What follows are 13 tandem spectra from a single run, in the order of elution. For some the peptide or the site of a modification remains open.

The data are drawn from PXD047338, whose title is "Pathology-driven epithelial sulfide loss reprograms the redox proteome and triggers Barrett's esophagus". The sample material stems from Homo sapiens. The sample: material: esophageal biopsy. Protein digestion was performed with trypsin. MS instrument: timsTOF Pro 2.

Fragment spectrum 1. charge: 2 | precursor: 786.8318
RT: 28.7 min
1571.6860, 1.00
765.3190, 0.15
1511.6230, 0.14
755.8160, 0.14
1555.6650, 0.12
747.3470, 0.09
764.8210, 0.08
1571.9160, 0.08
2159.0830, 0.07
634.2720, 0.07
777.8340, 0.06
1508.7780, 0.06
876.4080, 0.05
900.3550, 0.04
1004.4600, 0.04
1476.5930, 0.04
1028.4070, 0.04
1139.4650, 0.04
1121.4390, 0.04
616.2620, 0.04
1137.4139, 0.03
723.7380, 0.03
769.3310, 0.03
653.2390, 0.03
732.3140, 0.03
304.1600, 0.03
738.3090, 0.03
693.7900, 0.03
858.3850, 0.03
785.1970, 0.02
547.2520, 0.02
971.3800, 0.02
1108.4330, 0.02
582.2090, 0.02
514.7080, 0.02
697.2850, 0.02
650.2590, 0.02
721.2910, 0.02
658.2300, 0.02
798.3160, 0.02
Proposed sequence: SVTEQGAELSNEER, carrying an aluminium ion in place of three protons (+23.958 Da) at an undetermined site, low
Annotation:
| m/z | ion |
|---|---|
| 304.1600 | y2 +ER |
| 547.2520 | y4 +NE |
| 634.2720 | y5 +S |
| 876.4080 | y7 +EL |
| 1004.4600 | y9 +GA |
| 693.7900 | y12²⁺ +TE[+23.9581]Q |
| 697.2850 | b7 |
| 616.2620 | y5-H2O |
| 858.3850 | y7-H2O |
| 777.8340 | p-H2O²⁺ |

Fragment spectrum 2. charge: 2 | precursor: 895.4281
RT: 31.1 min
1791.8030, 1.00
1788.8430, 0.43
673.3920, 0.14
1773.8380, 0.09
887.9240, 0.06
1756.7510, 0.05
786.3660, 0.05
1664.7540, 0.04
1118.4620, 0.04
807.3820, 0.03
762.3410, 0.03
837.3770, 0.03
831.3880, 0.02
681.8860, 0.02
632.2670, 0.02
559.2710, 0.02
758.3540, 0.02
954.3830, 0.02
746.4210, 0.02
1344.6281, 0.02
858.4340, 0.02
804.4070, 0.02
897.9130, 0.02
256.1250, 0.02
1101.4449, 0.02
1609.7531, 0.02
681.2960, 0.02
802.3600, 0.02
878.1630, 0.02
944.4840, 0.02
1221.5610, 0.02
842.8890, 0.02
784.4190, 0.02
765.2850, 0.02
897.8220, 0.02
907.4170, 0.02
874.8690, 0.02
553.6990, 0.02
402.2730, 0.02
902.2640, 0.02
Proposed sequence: LSSSADAN[+0.9840]GNAQPSSLAAK, low; alternatively LSSSADANGN[+0.9840]AQPSSLAAK, very low
Annotation (top candidate):
| m/z | ion |
|---|---|
| 402.2730 | y4 |
| 673.3920 | y7 +PSS |
| 1344.6281 | y14 |
| 784.4190 | y8-NH3 |
| 786.3660 | y17-H2O²⁺ |

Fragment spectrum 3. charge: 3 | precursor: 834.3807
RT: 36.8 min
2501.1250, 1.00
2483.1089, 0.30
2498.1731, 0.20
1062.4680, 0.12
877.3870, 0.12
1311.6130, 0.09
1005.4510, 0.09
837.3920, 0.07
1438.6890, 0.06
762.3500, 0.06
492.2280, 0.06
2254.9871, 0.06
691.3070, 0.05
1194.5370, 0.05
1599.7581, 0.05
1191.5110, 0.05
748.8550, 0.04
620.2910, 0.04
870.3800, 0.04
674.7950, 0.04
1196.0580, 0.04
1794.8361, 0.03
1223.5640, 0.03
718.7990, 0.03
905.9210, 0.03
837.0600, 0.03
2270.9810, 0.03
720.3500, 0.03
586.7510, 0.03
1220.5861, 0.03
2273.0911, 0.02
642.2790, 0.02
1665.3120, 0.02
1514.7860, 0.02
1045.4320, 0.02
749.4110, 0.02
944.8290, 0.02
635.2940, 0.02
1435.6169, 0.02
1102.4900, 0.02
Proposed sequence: LDQGN[+0.9840]LHTSVSSAQGQDAAQSEEK, moderate; alternatively LDQ[+0.9840]GNLHTSVSSAQGQDAAQSEEK, very low
From protein: Cornulin (CRNN, Q9UBG3); Location: 455-478
Annotation (top candidate):
| m/z | ion |
|---|---|
| 492.2280 | y4 |
| 620.2910 | y5 +Q |
| 762.3500 | y7 +AA |
| 877.3870 | y8 +D |
| 1005.4510 | y9 +Q |
| 1062.4680 | y10 +G |
| 674.7950 | y13²⁺ +SAQ |
| 1435.6169 | y14 +S |
| 1194.5370 | y23²⁺ |
| 1311.6130 | b13 |
| 720.3500 | b14²⁺ +Q |
| 748.8550 | b15²⁺ +G |
| 870.3800 | b17²⁺ +QD |
| 905.9210 | b18²⁺ +A |
| 1045.4320 | y10-NH3 |
| 586.7510 | y11-H2O²⁺ |
| 2254.9871 | y22-H2O |
| 1223.5640 | b12-NH3 |
| 2501.1250 | p |

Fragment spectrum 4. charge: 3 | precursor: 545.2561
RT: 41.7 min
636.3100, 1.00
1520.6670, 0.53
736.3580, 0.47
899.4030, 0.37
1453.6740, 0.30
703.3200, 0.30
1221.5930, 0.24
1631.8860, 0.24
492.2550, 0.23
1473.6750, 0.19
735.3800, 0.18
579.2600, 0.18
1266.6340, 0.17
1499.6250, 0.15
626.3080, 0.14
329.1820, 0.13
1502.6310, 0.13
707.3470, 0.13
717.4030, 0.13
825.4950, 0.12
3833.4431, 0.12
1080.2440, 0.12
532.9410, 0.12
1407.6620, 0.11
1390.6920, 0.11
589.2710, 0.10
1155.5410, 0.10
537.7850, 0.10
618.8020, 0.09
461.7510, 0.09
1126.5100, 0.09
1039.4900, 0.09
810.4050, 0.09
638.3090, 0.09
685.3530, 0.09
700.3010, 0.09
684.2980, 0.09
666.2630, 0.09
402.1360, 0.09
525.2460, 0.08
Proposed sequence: IDKTDYM[+31.9898]VGSYGPR, low
Annotation:
| m/z | ion |
|---|---|
| 492.2550 | y4 |
| 636.3100 | y6 +GS |
| 735.3800 | y7 +V |
| 703.3200 | y12²⁺ |
| 1520.6670 | y13 +D |
| 736.3580 | b6 |

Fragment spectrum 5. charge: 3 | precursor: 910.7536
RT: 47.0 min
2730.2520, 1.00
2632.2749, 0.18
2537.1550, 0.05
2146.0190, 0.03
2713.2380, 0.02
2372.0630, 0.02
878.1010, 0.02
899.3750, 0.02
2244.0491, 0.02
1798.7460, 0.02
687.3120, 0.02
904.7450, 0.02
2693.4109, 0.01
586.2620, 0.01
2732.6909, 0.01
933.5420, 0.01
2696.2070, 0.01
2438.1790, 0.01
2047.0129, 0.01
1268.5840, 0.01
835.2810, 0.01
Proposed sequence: GHYEVTGS[+79.9663]DDETGKLQGSGVSLASKK, very low; alternatively GHYEVTGSDDET[+79.9663]GKLQGSGVSLASKK, very low
Annotation (top candidate):
| m/z | ion |
|---|---|
| 933.5420 | y10 |
| 2244.0491 | y22 |
| 1268.5840 | y24²⁺ +YE |
| 586.2620 | b5 |
| 687.3120 | b6 +T |
| 899.3750 | b16²⁺ |
| 2047.0129 | y21-H3PO4 |
| 2438.1790 | y24-H3PO4 |
| 878.1010 | p-H3PO4³⁺ |
| 904.7450 | p-H2O³⁺ |
| 2730.2520 | p |

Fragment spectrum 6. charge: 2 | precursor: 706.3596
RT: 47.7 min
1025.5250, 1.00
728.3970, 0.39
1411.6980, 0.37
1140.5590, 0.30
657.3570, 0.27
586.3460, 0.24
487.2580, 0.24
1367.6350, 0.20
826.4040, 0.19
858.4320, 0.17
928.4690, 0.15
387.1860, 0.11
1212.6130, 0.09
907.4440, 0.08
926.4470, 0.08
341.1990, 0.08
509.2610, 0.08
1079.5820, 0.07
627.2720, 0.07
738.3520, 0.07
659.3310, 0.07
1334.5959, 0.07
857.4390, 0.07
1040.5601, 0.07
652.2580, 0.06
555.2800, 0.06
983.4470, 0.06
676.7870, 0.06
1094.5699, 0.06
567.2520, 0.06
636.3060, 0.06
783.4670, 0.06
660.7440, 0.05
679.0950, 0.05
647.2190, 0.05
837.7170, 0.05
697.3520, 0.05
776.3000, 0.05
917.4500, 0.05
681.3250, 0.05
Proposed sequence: SLADPAEAAVPAGSR, very high
Modified residues: none; Molecular formula: C59H98N18O22; From protein: V-set and immunoglobulin domain-containing protein 10-like (VSIG10L, Q86VR7); Location: 441-455
Annotation:
| m/z | ion |
|---|---|
| 487.2580 | y5 |
| 657.3570 | y7 +AV |
| 728.3970 | y8 +A |
| 857.4390 | y9 +E |
| 928.4690 | y10 +A |
| 1025.5250 | y11 +P |
| 1140.5590 | y12 +D |
| 387.1860 | b4 |
| 555.2800 | b6 +PA |
| 826.4040 | b9 +EAA |
| 907.4440 | b10-H2O |
| 697.3520 | p-H2O²⁺ |
| 1411.6980 | p |

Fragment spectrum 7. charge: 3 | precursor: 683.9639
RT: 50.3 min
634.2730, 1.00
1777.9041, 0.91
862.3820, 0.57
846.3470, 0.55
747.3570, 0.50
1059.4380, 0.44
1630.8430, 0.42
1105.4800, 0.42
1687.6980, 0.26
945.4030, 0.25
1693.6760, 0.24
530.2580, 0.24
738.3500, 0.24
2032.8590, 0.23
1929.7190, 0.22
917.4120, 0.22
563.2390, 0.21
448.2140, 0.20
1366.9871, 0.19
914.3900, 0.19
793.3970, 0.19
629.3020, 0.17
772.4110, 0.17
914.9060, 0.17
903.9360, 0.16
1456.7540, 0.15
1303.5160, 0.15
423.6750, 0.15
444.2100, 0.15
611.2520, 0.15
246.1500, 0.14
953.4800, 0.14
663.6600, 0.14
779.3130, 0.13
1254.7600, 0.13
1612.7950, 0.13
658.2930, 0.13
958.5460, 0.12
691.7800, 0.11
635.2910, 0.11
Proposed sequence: GD[-18.0106]RSEDFGVNEDLADSDAR, very low; alternatively GDRSED[-18.0106]FGVNEDLADSDAR, very low; alternatively GDRS[-18.0106]EDFGVNEDLADSDAR, very low; alternatively GDRSE[-18.0106]DFGVNEDLADSDAR, very low
Annotation (top candidate):
| m/z | ion |
|---|---|
| 448.2140 | y4 |
| 563.2390 | y5 +D |
| 634.2730 | y6 +A |
| 747.3570 | y7 +L |
| 862.3820 | y8 +D |
| 1105.4800 | y10 +NE |
| 846.3470 | b8 |
| 423.6750 | b8²⁺ |
| 945.4030 | b9 +V |
| 1059.4380 | b10 +N |
| 1303.5160 | b12 +ED |
| 917.4120 | a9 |

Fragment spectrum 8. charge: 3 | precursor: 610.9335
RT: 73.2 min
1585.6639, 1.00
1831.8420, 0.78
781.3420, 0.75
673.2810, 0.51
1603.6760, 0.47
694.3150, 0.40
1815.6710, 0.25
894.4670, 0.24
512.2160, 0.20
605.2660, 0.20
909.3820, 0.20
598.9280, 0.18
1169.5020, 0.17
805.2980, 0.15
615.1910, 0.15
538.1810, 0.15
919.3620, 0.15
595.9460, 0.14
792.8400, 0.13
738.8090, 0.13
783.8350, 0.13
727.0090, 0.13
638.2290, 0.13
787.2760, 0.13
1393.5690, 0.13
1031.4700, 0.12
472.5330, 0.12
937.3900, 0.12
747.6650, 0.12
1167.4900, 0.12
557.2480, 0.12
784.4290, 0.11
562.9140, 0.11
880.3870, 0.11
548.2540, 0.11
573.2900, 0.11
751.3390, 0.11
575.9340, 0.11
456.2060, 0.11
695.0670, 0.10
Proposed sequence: AGVEEQEGLLSFQEDR, carrying an aluminium ion in place of three protons (+23.958 Da) at an undetermined site, low
Annotation:
| m/z | ion |
|---|---|
| 694.3150 | y5 |
| 781.3420 | y6 +S |
| 1603.6760 | y13 |
| 880.3870 | y15²⁺ +GV |
| 638.2290 | b6 |
| 937.3900 | b9 +EGL |
| 1585.6639 | y13-H2O |
| 919.3620 | b9-H2O |
| 909.3820 | a9 |
| 605.2660 | p-NH3³⁺ |

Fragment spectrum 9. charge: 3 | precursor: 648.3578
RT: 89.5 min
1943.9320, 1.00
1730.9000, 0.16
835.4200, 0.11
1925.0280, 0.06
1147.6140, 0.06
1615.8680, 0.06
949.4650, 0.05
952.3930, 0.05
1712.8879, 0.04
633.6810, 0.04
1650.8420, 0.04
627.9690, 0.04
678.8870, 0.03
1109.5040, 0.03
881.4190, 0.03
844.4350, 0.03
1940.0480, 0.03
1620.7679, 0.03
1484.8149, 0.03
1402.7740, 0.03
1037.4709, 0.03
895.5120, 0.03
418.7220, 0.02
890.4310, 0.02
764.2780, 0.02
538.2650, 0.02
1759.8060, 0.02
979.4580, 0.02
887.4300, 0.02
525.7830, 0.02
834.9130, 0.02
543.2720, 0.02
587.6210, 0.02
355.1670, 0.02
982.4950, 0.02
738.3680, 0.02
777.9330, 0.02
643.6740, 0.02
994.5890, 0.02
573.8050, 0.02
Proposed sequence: VLDSGAPIKIPVGPETLGR with an aluminium ion in place of three protons (+23.958 Da); the site is not settled, very low
Annotation:
| m/z | ion |
|---|---|
| 949.4650 | y9 |
| 1615.8680 | y16 |
| 1730.9000 | y17 +D |
| 543.2720 | b6 |
| 994.5890 | b10 |
| 1712.8879 | y17-H2O |

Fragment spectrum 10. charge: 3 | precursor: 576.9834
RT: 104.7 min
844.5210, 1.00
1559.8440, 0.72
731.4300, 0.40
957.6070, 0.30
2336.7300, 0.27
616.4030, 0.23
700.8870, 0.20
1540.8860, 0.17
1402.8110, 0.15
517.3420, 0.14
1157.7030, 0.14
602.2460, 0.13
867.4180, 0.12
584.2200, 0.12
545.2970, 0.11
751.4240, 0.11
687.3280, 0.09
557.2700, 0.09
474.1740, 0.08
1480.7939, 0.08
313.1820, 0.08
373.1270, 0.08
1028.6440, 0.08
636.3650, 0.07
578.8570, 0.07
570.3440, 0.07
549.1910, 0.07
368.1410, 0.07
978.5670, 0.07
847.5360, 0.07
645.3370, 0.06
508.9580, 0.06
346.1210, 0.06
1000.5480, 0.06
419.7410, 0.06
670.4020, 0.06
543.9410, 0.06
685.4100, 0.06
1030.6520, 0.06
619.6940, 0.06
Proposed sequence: GIGTN[+0.9840]EQAIIDVLTKR, high; alternatively GIGTNEQ[+0.9840]AIIDVLTKR, very low
Modified residues: deamidation on N5; Molecular formula: C74H129N21O26
Annotation (top candidate):
| m/z | ion |
|---|---|
| 517.3420 | y4 |
| 616.4030 | y5 +V |
| 731.4300 | y6 +D |
| 844.5210 | y7 +I |
| 957.6070 | y8 +I |
| 1028.6440 | y9 +A |
| 578.8570 | y10²⁺ +Q |
| 700.8870 | y12²⁺ +N[+0.9840]E |
| 751.4240 | y13²⁺ +T |
| 570.3440 | y10-NH3²⁺ |
| 867.4180 | b9-H2O |
| 346.1210 | internal TN[+0.9840]E |

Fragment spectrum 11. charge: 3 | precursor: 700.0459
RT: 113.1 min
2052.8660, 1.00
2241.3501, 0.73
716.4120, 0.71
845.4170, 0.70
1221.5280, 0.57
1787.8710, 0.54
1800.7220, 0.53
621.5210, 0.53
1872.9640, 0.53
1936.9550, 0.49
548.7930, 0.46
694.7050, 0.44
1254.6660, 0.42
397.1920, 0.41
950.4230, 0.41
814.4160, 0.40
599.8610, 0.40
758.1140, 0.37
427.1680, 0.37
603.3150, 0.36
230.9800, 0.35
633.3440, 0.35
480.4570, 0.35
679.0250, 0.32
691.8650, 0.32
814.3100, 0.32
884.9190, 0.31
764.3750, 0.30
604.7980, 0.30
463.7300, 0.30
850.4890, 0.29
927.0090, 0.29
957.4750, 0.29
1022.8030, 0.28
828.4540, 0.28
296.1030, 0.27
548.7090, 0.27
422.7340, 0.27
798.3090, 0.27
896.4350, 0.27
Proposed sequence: no peptide assigned

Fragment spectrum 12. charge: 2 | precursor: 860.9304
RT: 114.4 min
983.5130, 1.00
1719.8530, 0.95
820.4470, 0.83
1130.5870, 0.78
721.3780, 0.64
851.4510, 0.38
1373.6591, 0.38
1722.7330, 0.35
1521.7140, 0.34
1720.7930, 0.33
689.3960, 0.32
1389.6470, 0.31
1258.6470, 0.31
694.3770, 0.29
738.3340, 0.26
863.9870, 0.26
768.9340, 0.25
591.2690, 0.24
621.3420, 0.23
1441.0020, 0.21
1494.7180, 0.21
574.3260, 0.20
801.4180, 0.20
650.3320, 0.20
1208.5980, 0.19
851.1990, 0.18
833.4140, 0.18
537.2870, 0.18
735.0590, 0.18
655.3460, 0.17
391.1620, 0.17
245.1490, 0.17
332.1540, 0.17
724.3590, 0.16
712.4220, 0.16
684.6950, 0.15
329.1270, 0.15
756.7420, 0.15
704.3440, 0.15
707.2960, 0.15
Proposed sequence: ALYDQFYVANEFLK, high
Modified residues: none; Molecular formula: C83H117N17O23; From protein: Fibroleukin (FGL2, Q14314); Location: 314-327
Annotation:
| m/z | ion |
|---|---|
| 650.3320 | y5 |
| 721.3780 | y6 +A |
| 820.4470 | y7 +V |
| 983.5130 | y8 +Y |
| 1130.5870 | y9 +F |
| 1258.6470 | y10 +Q |
| 1373.6591 | y11 +D |
| 591.2690 | b5 |
| 738.3340 | b6 +F |
| 704.3440 | y6-NH3 |

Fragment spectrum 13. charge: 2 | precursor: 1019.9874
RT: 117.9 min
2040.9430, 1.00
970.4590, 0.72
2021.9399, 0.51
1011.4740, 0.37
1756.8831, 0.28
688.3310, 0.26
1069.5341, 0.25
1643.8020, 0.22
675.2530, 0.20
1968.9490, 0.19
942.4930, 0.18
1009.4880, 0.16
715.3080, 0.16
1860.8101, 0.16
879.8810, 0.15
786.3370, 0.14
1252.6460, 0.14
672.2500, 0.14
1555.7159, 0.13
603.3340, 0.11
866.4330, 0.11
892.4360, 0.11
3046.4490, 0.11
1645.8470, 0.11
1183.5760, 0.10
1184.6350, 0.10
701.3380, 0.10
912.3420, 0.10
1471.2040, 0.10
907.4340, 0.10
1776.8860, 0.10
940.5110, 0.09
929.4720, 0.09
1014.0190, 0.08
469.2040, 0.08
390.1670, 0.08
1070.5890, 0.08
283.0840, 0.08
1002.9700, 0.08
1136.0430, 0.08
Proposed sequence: ALKNNSNDIVNAIM[+15.9949]ELTM[+31.9898], low
Annotation:
| m/z | ion |
|---|---|
| 672.2500 | y5 |
| 1643.8020 | b15 |
| 1756.8831 | b16 +L |
| 929.4720 | b17²⁺ +T |
| 1011.4740 | p-NH3²⁺ |